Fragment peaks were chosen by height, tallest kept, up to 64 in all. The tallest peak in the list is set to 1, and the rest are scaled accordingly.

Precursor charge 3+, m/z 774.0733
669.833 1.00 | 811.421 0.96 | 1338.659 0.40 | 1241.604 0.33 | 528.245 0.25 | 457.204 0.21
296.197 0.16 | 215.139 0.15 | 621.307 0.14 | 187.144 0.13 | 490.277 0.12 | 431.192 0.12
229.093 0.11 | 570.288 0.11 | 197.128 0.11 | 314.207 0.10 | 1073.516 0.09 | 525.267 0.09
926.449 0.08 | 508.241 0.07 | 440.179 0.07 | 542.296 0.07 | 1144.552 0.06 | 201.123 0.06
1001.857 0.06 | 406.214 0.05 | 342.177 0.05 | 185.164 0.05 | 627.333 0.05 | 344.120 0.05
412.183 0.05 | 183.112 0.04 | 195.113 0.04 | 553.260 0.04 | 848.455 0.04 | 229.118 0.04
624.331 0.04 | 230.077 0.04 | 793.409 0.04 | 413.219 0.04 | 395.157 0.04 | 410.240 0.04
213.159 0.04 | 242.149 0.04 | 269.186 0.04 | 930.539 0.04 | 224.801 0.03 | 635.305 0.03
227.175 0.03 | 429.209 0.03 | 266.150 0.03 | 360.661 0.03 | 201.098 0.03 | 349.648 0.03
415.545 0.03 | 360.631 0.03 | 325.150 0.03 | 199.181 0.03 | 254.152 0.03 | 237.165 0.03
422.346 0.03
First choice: LDNNLVTIVPPAFDPSHPAFR (firm, 99%)
Modifications: none; Formula: C107H162N28O30; Matched intensity: 86%; Backbone bonds with an ion: 11 of 20; From protein: Glycosyl transferase family 1 domain-containing protein (CT2204, Q8KAF8); Species: Chlorobaculum tepidum; Measured neutral mass: 2319.198 Da; Residues whose order the peaks leave open: L1-D2, V6-V9, P15-S16, P18-R21
Matched peaks:
669.833 1.00 [y12^2] | 811.421 0.96 [y7] | 1338.659 0.40 [y12] | 1241.604 0.33 [y11] | 528.245 0.25 [PPAFD internal] | 457.204 0.21 [b4]
296.197 0.16 [LVT-H2O internal] | 215.139 0.15 [TI internal] | 621.307 0.14 [y11^2] | 187.144 0.13 [TI-CO internal] | 490.277 0.12 [y4] | 431.192 0.12 [PAFD internal]
229.093 0.11 [NN internal] | 570.288 0.11 [b5] | 197.128 0.11 [VP internal] | 314.207 0.10 [LVT internal] | 1073.516 0.09 [y9] | 525.267 0.09 [unknown]
926.449 0.08 [y8] | 508.241 0.07 [unknown] | 440.179 0.07 [b4-NH3] | 542.296 0.07 [a5] | 1144.552 0.06 [y10] | 201.123 0.06 [a2]
1001.857 0.06 [unknown] | 406.214 0.05 [y7^2] | 342.177 0.05 [NNL internal] | 185.164 0.05 [LV-CO internal] | 627.333 0.05 [y5] | 344.120 0.05 [DNN internal]
412.183 0.05 [unknown] | 183.112 0.04 [unknown] | 195.113 0.04 [PP internal] | 553.260 0.04 [b5-NH3] | 848.455 0.04 [unknown] | 229.118 0.04 [b2]
624.331 0.04 [unknown] | 230.077 0.04 [DN internal] | 793.409 0.04 [y7-H2O] | 413.219 0.04 [PPAF internal] | 395.157 0.04 [unknown] | 410.240 0.04 [unknown]
213.159 0.04 [LV internal] | 242.149 0.04 [unknown] | 269.186 0.04 [unknown] | 930.539 0.04 [unknown] | 224.801 0.03 [unknown] | 635.305 0.03 [unknown]
227.175 0.03 [unknown] | 429.209 0.03 [a4] | 266.150 0.03 [PPA internal] | 360.661 0.03 [unknown] | 201.098 0.03 [NN-CO internal] | 349.648 0.03 [unknown]
415.545 0.03 [unknown] | 360.631 0.03 [unknown] | 325.150 0.03 [b3-H2O] | 199.181 0.03 [unknown] | 254.152 0.03 [unknown] | 237.165 0.03 [unknown]
422.346 0.03 [unknown]

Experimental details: The sample comes from Chlorobaculum tepidum TLS. Sample conditions: material: whole cell lysate; time: 40 hours post incubation. The peptides come from proteins digested with trypsin. MS2 fragmentation method: HCD.